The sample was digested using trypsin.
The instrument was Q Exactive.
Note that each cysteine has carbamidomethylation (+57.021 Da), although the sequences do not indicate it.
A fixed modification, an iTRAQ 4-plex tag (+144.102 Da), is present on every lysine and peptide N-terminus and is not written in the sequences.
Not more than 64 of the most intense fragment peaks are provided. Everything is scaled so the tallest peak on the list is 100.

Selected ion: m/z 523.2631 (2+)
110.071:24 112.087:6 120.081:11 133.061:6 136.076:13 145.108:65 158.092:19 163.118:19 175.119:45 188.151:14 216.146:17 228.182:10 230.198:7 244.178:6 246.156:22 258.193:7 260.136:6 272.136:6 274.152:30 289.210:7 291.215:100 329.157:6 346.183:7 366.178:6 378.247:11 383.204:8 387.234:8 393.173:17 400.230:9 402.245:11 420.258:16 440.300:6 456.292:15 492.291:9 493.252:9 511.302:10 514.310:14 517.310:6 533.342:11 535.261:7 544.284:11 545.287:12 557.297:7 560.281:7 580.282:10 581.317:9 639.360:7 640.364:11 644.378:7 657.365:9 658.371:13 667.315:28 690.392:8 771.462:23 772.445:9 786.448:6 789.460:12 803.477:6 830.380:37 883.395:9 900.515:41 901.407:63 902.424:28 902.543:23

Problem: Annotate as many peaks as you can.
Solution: {"tag ion": 145.108, "y1": 175.119, "y8": 830.380, "y7": 667.315, "y1-17": 158.092, "b1": 216.146, "a1": 188.151, "immonium Y": 136.076, "immonium F": 120.081, "y6": 580.282, "y5": 493.252, "y4": 346.183, "b4-18": 535.261, "immonium R-17": 112.087, "y3-17": 272.136, "y4-17": 329.157}

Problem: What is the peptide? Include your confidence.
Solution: AYSSFGGGR (99%)

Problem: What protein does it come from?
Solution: Eukaryotic translation initiation factor 4H (Eif4h, Q9WUK2), residues 11 to 19; it is shared, with other genes numbering 2.

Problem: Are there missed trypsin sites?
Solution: No, none.

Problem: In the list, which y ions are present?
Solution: y1, y4, y5, y6, y7 and y8.